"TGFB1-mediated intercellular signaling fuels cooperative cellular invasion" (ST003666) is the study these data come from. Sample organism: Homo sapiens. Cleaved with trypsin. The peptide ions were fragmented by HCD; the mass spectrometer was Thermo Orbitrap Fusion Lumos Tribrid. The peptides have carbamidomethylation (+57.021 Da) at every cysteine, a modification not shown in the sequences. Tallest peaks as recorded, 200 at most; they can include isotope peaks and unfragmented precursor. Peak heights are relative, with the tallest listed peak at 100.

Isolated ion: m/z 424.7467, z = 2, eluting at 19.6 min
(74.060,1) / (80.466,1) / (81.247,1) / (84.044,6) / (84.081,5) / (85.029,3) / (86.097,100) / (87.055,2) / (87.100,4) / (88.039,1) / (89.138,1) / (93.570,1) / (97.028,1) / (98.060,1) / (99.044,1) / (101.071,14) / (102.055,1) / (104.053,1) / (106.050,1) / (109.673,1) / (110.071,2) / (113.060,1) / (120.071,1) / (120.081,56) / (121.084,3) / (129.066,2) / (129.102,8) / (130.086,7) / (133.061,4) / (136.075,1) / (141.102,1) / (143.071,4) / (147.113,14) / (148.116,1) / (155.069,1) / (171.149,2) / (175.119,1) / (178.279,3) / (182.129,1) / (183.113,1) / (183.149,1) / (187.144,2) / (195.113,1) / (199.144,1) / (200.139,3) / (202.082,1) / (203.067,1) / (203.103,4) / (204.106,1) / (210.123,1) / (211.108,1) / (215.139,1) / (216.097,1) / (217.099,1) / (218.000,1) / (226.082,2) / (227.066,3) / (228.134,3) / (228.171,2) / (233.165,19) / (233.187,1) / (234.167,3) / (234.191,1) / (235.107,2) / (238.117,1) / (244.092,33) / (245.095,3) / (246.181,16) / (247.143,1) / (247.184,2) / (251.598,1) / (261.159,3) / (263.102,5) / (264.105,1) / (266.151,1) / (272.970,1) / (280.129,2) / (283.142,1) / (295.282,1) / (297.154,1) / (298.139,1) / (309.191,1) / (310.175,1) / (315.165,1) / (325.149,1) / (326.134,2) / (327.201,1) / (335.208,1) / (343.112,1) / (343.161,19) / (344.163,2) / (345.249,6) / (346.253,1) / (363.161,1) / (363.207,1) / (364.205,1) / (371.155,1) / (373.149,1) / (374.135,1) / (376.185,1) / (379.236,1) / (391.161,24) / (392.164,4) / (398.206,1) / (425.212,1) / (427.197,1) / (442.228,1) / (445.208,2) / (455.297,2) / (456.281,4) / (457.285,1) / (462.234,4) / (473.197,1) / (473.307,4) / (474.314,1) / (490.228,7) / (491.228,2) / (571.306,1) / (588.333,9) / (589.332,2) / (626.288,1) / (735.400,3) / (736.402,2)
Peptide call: LFDQVVK
Estimated confidence: 99%
Mods: none; Formula: C40H65N9O11; Calculated mass: 847.4804 Da; Matched intensity: 83%; Bonds covered: 6 of 6; Neutral mass: 847.479 Da; Termini: one end was not made by the enzyme; Order not fixed by the main ion series: none
Matched peaks: 84.044 Imm-Q-NH3; 84.081 Imm-K-NH3; 86.097 Imm-L/I; 87.100 Imm-L/I 13C; 88.039 Imm-D; 101.071 Imm-Q; 120.081 Imm-F; 121.084 Imm-F 13C; 129.102 y1-H2O+; 130.086 y1-NH3+; 147.113 y1+; 148.116 y1+ 13C; 171.149 internal VV-CO; 199.144 internal VV; 200.139 internal QV-CO; 216.097 internal DQ-CO; 228.134 internal QV; 228.171 y2-H2O+; 233.165 a2+; 234.167 a2+ 13C; 235.107 internal FD-CO; 244.092 internal DQ; 245.095 internal DQ 13C; 246.181 y2+; 247.184 y2+ 13C; 261.159 b2+; 263.102 internal FD; 264.105 internal FD 13C; 327.201 internal QVV; 343.161 internal DQV; 344.163 internal DQV 13C; 345.249 y3+; 346.253 y3+ 13C; 376.185 b3+; 391.161 internal FDQ; 392.164 internal FDQ 13C; 442.228 internal DQVV; 455.297 y4-H2O+; 456.281 y4-NH3+; 457.285 y4-NH3+ 13C; 473.307 y4+; 474.314 y4+ 13C; 490.228 internal FDQV; 491.228 internal FDQV 13C; 571.306 y5-NH3+; 588.333 y5+; 589.332 y5+ 13C; 735.400 y6+; 736.402 y6+ 13C